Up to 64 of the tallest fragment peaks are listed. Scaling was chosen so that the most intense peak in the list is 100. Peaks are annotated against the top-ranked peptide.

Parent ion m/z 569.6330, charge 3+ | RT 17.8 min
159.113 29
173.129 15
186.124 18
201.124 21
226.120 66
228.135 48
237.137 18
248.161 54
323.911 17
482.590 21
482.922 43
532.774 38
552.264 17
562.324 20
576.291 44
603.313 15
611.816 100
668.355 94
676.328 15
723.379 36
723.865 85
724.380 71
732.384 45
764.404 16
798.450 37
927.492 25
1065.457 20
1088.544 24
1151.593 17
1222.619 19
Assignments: 611.816 (y11^2+), 668.355 (y12^2+), 723.865 (y13-17^2+), 226.120 (b3-18), 248.161 (y2), 228.135 (int VQ), 732.384 (y13^2+), 576.291 (y10^2+), 532.774 (y9^2+), 798.450 (y7), 723.379 (y13-18^2+), 927.492 (y8), 562.324 (y5), 1222.619 (y11), 237.137 (int HV), 1151.593 (y10)
Assignment: GSVQIASHEHVSNITK
Assignment confidence: firm
Formula: C72H119N23O25
Monoisotopic mass: 1705.8747 Da
Intensity explained: 69%
Bonds covered: 9 of 15
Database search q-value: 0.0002

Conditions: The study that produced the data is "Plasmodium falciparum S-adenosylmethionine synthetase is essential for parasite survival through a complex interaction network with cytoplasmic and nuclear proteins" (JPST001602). Proteolytic enzyme: trypsin. MS2 fragmentation method: HCD.